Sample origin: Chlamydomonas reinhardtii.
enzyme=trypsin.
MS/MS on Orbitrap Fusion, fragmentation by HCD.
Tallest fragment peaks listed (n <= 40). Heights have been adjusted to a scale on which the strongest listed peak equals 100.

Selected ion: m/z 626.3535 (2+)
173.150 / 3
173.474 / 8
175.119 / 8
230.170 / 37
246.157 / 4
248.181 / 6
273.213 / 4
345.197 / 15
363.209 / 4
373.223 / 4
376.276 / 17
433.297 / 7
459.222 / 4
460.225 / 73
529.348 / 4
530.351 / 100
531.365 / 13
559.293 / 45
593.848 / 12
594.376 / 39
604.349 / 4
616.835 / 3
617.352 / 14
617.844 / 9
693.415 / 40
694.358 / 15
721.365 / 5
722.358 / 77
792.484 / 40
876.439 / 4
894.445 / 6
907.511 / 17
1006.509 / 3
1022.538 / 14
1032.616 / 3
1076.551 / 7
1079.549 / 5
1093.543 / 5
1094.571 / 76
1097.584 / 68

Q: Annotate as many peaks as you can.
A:
| m/z | ion |
|---|---|
| 376.276 | y1 +K[TMT6plex] |
| 433.297 | y2 +G |
| 530.351 | y3 +P |
| 693.415 | y4 +Y |
| 792.484 | y5 +V |
| 907.511 | y6 +D |
| 345.197 | b1 +[TMT6plex]-D |
| 460.225 | b2 +D |
| 559.293 | b3 +V |
| 722.358 | b4 +Y |
| 876.439 | b6 +PG |
| 694.358 | a4 |
| 617.352 | precursor-H2O^2 |
| 617.844 | precursor-NH3^2 |
| 230.170 | intact tag |

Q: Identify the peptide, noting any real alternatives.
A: {"[TMT6plex]-DDVYPGK[TMT6plex]": "99%"}

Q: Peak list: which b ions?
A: b1, b2, b3, b4 and b6.

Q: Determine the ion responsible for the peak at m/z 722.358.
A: The signal at m/z 722.358 corresponds to b4, namely the first 4 residues (DDVY), charge 1+.

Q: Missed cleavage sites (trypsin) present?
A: There are none.

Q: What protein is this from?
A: Pyrrolo-quinoline quinone repeat domain-containing protein (CHLRE_01g017900v5, A0A2K3E5W3), residues 332 to 338 (not unique: other genes encoding it, 2).